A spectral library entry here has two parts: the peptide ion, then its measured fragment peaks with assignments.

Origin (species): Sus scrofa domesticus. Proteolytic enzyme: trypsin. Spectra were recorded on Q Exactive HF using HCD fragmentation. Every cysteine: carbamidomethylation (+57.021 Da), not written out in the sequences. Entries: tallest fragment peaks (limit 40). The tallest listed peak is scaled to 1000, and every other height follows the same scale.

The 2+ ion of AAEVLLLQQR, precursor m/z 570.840
BEGIN PEAKS
productMz:102.055 | height:319 | ion:E immonium
productMz:110.071 | height:189
productMz:115.086 | height:186 | ion:a2
productMz:120.081 | height:157
productMz:129.102 | height:1000
productMz:130.050 | height:136
productMz:130.086 | height:140
productMz:143.081 | height:276 | ion:b2
productMz:147.113 | height:209
productMz:175.119 | height:192 | ion:y1
productMz:201.087 | height:143
productMz:201.122 | height:84
productMz:213.086 | height:92
productMz:226.120 | height:188
productMz:240.134 | height:202
productMz:244.129 | height:118 | ion:a3
productMz:262.140 | height:111
productMz:272.124 | height:260 | ion:b3
productMz:300.155 | height:74 | ion:AEV internal
productMz:301.471 | height:109
productMz:356.168 | height:84
productMz:360.123 | height:147
productMz:371.190 | height:98 | ion:b4
productMz:402.014 | height:81
productMz:409.210 | height:205
productMz:431.235 | height:107 | ion:y3
productMz:445.740 | height:92
productMz:519.287 | height:83
productMz:537.305 | height:137
productMz:544.318 | height:300 | ion:y4
productMz:585.250 | height:327
productMz:637.810 | height:82
productMz:657.404 | height:428 | ion:y5
productMz:666.334 | height:149
productMz:668.288 | height:110
productMz:770.491 | height:490 | ion:y6
productMz:779.426 | height:151
productMz:869.546 | height:206 | ion:y7
productMz:908.467 | height:84
productMz:992.640 | height:79
END PEAKS
Probability: 0.99

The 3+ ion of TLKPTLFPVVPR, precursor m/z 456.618
BEGIN PEAKS
productMz:120.081 | height:1000 | ion:F immonium
productMz:129.102 | height:229
productMz:132.483 | height:83
productMz:140.023 | height:91
productMz:147.113 | height:142
productMz:169.134 | height:255
productMz:175.119 | height:135 | ion:y1
productMz:176.107 | height:129
productMz:187.144 | height:193 | ion:a2
productMz:197.128 | height:151 | ion:b2-H2O
productMz:199.180 | height:158
productMz:214.951 | height:139
productMz:215.441 | height:89
productMz:221.127 | height:118
productMz:255.145 | height:150 | ion:y2-NH3
productMz:272.172 | height:179 | ion:y2
productMz:284.184 | height:271 | ion:y5^2
productMz:293.540 | height:104
productMz:294.181 | height:140 | ion:PTL-H2O internal
productMz:301.449 | height:151
productMz:306.217 | height:89
productMz:312.189 | height:95 | ion:PTL internal
productMz:359.264 | height:84
productMz:360.507 | height:88
productMz:371.237 | height:203 | ion:y3
productMz:402.118 | height:118
productMz:412.034 | height:316
productMz:470.310 | height:183 | ion:y4
productMz:536.294 | height:88
productMz:567.359 | height:782 | ion:y5
productMz:578.290 | height:95
productMz:654.416 | height:188 | ion:b6
productMz:1178.783 | height:100
productMz:1245.043 | height:101
END PEAKS
Probability: 0.99